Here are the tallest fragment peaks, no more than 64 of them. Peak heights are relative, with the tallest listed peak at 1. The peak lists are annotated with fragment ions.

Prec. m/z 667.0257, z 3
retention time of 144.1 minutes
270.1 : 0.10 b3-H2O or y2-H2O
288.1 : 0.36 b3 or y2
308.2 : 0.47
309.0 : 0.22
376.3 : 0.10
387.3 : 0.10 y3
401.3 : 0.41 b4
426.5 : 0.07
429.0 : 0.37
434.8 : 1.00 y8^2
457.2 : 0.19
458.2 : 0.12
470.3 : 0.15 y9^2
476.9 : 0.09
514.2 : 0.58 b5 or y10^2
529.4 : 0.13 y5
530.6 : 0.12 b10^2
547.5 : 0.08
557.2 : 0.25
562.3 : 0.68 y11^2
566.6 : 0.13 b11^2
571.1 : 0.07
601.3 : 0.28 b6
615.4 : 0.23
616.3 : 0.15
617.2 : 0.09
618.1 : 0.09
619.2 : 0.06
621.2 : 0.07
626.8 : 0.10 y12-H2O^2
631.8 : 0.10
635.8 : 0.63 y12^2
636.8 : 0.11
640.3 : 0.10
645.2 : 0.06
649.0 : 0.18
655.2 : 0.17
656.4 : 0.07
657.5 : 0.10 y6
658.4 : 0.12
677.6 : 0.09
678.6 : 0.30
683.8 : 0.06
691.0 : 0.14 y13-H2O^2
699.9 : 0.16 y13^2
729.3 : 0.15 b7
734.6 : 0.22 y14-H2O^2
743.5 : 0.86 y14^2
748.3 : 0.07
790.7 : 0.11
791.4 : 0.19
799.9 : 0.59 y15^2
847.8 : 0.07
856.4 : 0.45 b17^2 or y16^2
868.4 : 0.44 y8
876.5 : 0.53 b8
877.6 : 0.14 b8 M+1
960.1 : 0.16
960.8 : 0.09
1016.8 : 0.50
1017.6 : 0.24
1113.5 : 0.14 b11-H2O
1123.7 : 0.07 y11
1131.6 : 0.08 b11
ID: (+42.01)-SSALLSQFPSAPNQAAVLR
Confidence in the match: high
Precursor error: +0.9 ppm; Share of listed intensity explained: 62%; Bond coverage: 10 of 18; Protein match: Non-specific serine/threonine protein kinase (PAPYR_10466, A0ABQ8UD23); Neutral mass: 1998.055 Da

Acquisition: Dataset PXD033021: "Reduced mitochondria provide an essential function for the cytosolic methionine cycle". Source species: Paratrimastix pyriformis. Sample conditions: material: cells; tmt channels: differential centrifugation subcellular fractions (LOPIT). Peptides were generated by digestion with trypsin. Which instrument and fragmentation? Orbitrap Fusion and CID. Fragment masses are of low resolution, good to about 0.5 m/z.